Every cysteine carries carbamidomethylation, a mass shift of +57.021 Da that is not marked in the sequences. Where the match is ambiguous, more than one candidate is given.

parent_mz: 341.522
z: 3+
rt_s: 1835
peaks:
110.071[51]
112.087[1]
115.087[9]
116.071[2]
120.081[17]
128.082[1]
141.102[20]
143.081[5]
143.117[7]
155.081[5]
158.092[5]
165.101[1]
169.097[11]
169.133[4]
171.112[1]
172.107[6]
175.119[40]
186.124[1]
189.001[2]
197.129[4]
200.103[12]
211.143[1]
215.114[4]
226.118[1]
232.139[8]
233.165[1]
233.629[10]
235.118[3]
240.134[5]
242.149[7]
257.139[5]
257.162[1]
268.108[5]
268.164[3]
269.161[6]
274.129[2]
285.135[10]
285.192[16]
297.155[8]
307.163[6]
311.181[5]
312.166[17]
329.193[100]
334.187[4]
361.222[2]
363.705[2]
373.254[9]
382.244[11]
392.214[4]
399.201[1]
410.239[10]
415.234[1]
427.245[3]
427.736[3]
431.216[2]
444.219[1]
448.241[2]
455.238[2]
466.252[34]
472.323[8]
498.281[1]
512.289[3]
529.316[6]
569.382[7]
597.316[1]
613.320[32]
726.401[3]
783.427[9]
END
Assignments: 175.119 -> y1, 232.139 -> y2, 329.193 -> y3, 165.101 -> y3²⁺, 466.252 -> y4, 233.629 -> y4²⁺, 613.320 -> y5, 307.163 -> y5²⁺, 726.401 -> y6, 363.705 -> y6²⁺, 783.427 -> y7, 392.214 -> y7²⁺, 427.736 -> y8²⁺, 169.097 -> b2, 240.134 -> b3, 297.155 -> b4, 410.239 -> b5, 158.092 -> y1-NH3, 215.114 -> y2-NH3, 311.181 -> y3-H2O, 312.166 -> y3-NH3, 448.241 -> y4-H2O, 141.102 -> a2, 269.161 -> a4, 382.244 -> a5, 115.087 -> internal AA-CO, 143.081 -> internal AA, 143.117 -> internal GL-CO, 155.081 -> internal PG, 171.112 -> internal GL, 200.103 -> internal AAG, 235.118 -> internal HP, 242.149 -> internal AGL, 257.139 -> internal FH-CO, 285.135 -> internal FH, 455.238 -> internal GLFH, 110.071 -> imm(H), 112.087 -> imm(R-NH3), 120.081 -> imm(F)
Proposed peptide: PAAGLFHPGR
Probability: 99%
Molecular formula: C47H71N15O11
Source protein: Guanidino acid hydrolase, mitochondrial (AGMAT, Q9BSE5)
Residues: 21-30
Protein's organism: Homo sapiens

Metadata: Origin (species): Homo sapiens. Protease: trypsin. Frag. method: HCD.